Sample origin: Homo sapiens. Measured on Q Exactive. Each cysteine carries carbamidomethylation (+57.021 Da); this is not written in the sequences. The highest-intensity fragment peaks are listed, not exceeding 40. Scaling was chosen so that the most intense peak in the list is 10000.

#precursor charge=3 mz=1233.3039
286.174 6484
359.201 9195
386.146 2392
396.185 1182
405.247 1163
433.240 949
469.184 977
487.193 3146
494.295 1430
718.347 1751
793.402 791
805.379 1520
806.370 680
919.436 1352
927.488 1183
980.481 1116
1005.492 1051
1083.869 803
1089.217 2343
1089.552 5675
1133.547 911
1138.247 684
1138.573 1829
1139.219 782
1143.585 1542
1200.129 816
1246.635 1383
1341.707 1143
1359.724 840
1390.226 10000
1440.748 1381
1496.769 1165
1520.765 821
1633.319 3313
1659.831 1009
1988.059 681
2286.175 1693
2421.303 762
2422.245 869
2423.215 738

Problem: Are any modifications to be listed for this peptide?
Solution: The answer is no.

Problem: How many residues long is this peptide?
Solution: 33 residues.

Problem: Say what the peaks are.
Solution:
359.201	y3+
718.347	y6+
805.379	y7+
1005.492	y9+
1133.547	y10+
1246.635	y11+
1359.724	y12+
1496.769	y13+
1659.831	y14+
2286.175	y20+
1143.585	y20++
1200.129	y21++
1341.707	y24++
1390.226	y25++
1440.748	y26++
1520.765	y27++
1633.319	y29++
1138.247	y30+++
286.174	b3+
433.240	b4+
919.436	b8+
405.247	a4+
386.146	internal PQC
487.193	internal PQCT
494.295	internal PPSVL
806.370	y7+ isotope
1138.573	y30+++ isotope

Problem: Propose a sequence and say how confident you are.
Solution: TALFPQCTPPSVLPSDITIYHLIQSLSPFDPSR
Conf.: 99%
Not ruled out: none